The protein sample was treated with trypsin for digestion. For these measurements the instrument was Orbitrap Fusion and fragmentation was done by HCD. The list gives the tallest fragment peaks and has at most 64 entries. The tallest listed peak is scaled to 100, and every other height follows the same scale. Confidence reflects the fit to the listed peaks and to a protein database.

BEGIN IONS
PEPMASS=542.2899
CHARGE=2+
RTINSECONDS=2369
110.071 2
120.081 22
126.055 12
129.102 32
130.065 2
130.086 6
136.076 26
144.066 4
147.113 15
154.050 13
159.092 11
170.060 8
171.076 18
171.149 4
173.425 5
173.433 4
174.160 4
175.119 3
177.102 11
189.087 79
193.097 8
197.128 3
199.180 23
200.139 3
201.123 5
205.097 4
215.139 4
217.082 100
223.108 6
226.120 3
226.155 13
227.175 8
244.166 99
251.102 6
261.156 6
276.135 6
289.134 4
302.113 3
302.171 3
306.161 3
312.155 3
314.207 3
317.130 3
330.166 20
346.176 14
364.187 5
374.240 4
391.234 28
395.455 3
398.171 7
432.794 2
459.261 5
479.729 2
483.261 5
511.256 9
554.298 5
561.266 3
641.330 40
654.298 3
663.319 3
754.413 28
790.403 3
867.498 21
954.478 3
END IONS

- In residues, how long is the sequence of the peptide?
  Its length is 9 residues.

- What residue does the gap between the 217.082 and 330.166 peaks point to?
  Gap 113.084: leucine or isoleucine (L/I), residue mass 113.084.

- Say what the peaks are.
  120.081 is F immonium | 129.102 is y1-H2O | 130.086 is y1-NH3 | 136.076 is Y immonium | 147.113 is y1 | 189.087 is a2 | 199.180 is int. LI-CO | 201.123 is int. IS | 217.082 is b2 | 223.108 is int. SY-CO | 226.155 is y2-H2O | 227.175 is int. LI | 244.166 is y2 | 251.102 is int. SY | 302.171 is a3 | 312.155 is b3-H2O | 314.207 is int. LIS | 330.166 is b3 | 346.176 is int. ISY-H2O | 364.187 is int. ISY | 391.234 is y3 | 398.171 is int. SYF | 511.256 is int. ISYF | 554.298 is y4 | 641.330 is y5 | 754.413 is y6 | 867.498 is y7

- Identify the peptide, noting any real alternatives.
  SELISYFPK
Posterior probability: 0.99
Other candidates: none

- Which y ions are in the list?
  y1, y2, y3, y4, y5, y6 and y7.

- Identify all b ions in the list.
  b2 and b3.

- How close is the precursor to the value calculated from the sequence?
  m/z (calc) = 542.2897; error = +0.4 ppm.

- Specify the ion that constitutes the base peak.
  m/z 217.082 represents b2, namely the first 2 residues (SE), charge 1+.